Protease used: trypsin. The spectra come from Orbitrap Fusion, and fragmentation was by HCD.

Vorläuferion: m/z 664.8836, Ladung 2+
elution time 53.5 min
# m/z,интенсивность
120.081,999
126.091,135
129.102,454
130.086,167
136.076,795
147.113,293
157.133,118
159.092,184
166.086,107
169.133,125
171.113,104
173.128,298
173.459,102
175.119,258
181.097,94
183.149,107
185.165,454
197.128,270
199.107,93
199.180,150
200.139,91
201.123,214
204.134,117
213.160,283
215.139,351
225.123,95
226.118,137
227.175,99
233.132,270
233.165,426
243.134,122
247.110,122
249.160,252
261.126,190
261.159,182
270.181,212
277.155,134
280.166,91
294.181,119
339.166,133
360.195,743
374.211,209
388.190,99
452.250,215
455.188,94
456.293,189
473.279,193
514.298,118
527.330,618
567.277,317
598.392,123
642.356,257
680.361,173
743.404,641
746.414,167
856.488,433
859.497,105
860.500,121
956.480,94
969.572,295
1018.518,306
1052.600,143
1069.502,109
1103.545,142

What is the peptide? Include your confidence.
LVM(ox)LLTDAPAIR (confident)

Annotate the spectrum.
175.12: y1; 185.17: a2; 213.16: b2; 360.20: b3; 374.21: M(ox)LL internal; 456.29: y4; 473.28: b4; 527.33: y5; 642.36: y6; 743.40: y7; 856.49: y8; 969.57: y9

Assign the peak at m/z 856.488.
Ion: y8. m/z: 856.488. Corresponds to the last 8 residues (LTDAPAIR), charge 1+.

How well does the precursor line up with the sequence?
Theoretical m/z 664.8840; mass error -0.5 ppm.

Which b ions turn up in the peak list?
b2, b3 and b4.

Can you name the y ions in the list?
y1, y4, y5, y6, y7, y8 and y9.